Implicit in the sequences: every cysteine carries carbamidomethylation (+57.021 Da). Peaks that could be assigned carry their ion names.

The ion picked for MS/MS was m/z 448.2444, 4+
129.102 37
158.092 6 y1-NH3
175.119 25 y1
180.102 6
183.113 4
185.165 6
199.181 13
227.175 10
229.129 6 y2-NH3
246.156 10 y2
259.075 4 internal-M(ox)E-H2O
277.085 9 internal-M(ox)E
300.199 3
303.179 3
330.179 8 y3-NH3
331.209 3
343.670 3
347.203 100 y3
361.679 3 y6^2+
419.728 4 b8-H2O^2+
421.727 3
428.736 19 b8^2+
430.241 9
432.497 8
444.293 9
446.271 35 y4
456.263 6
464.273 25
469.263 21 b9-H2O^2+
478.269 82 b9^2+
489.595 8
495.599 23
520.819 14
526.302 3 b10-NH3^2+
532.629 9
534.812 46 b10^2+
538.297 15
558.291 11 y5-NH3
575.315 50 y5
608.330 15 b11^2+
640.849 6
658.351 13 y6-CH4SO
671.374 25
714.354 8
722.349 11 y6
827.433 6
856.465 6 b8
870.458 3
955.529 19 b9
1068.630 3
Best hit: LKGRDQGTVIM(ox)EVTAR
Chance of being right: 98%
Modifications: oxidation on M11
Molecular formula: C74H132N24O25S
Precursor error: -1.7 ppm
Share of listed intensity explained: 66%
Precursor neutral mass: 1788.948 Da

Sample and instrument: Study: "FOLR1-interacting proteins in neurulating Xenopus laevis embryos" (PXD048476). The biological source of the sample is Xenopus laevis. The protease used was trypsin. Which instrument? Q Exactive.